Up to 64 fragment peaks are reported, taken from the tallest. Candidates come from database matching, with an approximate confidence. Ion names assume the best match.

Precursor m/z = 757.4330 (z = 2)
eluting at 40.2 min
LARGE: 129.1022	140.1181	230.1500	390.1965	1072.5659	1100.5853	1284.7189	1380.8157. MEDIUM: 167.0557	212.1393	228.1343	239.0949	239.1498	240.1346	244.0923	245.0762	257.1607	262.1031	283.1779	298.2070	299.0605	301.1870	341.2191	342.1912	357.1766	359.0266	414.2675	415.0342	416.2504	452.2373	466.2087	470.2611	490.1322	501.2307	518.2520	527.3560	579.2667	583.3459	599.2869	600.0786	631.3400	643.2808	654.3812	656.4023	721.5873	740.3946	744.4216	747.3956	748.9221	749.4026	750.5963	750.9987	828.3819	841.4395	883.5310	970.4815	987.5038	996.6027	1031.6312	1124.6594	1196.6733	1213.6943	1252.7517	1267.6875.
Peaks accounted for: y2+ +QD at 262.1031; y3+ +K at 390.1965; y4+ +Q at 518.2520; y5+ +I at 631.3400; y6+ +L at 744.4216; y8+ +EN at 987.5038; y9+ +I at 1100.5853; y10+ +I at 1213.6943; y11+ +A at 1284.7189; b2+ +TK at 230.1500; b3+ +A at 301.1870; b4+ +I at 414.2675; b5+ +I at 527.3560; b6+ +E at 656.4023; b8+ +NL at 883.5310; b9+ +I at 996.6027; b10+ +Q at 1124.6594; b11+ +K at 1252.7517; b12+ +Q at 1380.8157; y2-H2O+ at 244.0923; y2-NH3+ at 245.0762; y4-NH3+ at 501.2307; y7-NH3+ at 841.4395; y8-NH3+ at 970.4815; y10-NH3+ at 1196.6733; y11-NH3+ at 1267.6875; b2-H2O+ at 212.1393; b3-H2O+ at 283.1779; prec-NH3++ at 748.9221; internal NL at 228.1343; internal QK at 257.1607; internal NLI at 341.2191; internal IEN at 357.1766; internal IIEN at 470.2611
Likeliest peptide: TKAIIENLIQKQD
Confidence in the match: 99%
Modifications: none; Chemical formula: C66H116N18O22; Calculated mass: 1512.8512 Da; Bond coverage: 11 of 12; From protein: Carboxypeptidase D (CPD, O75976); Protein positions: 1076-1088; Protein's organism: Homo sapiens; Neutral mass: 1512.851 Da; Order not shown by the fragments: T1-K2

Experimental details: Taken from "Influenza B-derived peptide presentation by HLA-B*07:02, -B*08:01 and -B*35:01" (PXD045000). The sample analysed here came from Homo sapiens. Conditions of this sample: strain: C1R.B*07:02; material: B-lymphoblastoid cells; genotype: transfected with HLA-B*07:02; treatment: uninfected; extract: HLA class I peptides immunopurified with W6/32 antibody; fraction: pool 9. A protease was not used on the sample before the peptides were measured. MS used: Q Exactive.